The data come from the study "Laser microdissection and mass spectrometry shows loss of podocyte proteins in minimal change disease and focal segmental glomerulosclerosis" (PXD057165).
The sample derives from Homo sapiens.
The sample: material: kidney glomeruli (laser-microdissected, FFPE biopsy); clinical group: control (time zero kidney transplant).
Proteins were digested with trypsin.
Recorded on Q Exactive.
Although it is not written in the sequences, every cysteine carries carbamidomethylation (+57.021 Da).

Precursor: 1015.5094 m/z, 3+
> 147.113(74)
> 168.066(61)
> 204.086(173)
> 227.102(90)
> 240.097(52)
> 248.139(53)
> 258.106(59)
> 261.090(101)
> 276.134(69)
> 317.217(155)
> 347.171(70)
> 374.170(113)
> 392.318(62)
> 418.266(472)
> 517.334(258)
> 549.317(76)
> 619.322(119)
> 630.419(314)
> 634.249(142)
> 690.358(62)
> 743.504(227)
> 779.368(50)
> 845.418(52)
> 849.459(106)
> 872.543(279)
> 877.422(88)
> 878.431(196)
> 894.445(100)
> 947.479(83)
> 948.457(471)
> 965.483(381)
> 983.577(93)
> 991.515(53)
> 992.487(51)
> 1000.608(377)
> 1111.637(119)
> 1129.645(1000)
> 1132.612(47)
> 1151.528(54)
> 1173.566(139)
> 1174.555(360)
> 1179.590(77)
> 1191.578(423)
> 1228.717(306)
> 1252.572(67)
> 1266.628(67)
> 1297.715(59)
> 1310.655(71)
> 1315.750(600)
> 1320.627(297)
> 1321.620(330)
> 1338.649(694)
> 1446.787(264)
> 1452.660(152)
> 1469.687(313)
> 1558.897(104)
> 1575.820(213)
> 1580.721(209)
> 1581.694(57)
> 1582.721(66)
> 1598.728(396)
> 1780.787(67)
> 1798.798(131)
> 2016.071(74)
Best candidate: QFAPIHAEAPEFMEMSVEQEILVTGIK
Estimated probability: 99%
Next best: none in contention
Modified residues: none; Theoretical neutral mass: 3043.5035 Da; Mass error: +0.9 ppm; Backbone bonds with an ion: 19 of 26; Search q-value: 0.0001; From protein: ATP synthase F(1) complex subunit beta, mitochondrial (ATP5F1B, P06576); Position in protein: 162-188; Protein's organism: Homo sapiens; Measured neutral mass: 3043.506 Da
Identified fragments:
m/z 1129.645: y10
m/z 1338.649: b12
m/z 1315.750: y12
m/z 418.266: y4
m/z 948.457: b9-NH3
m/z 1191.578: b11
m/z 1598.728: b14
m/z 965.483: b9
m/z 1000.608: y9
m/z 1174.555: b11-NH3
m/z 1321.620: b12-NH3
m/z 630.419: y6
m/z 1469.687: b13
m/z 1228.717: y11
m/z 1320.627: b12-H2O
m/z 872.543: y8
m/z 1446.787: y13
m/z 517.334: y5
m/z 743.504: y7
m/z 1575.820: y14
m/z 1580.721: b14-H2O
m/z 317.217: y3
m/z 1452.660: b13-NH3
m/z 634.249: internal PEFME
m/z 1173.566: b11-H2O
m/z 1798.798: b16-H2O
m/z 1111.637: y10-H2O
m/z 619.322: internal PIHAEA
m/z 374.170: internal PEF
m/z 261.090: internal ME
m/z 894.445: b8
m/z 983.577: y9-NH3
m/z 227.102: internal PE
m/z 877.422: b8-NH3
m/z 947.479: b9-H2O
m/z 147.113: y1
m/z 1310.655: a12
m/z 347.171: b3
m/z 276.134: b2
m/z 258.106: internal EQ
m/z 1581.694: b14-NH3
m/z 248.139: a2
m/z 240.097: internal EQ-H2O
m/z 845.418: y15-NH3^2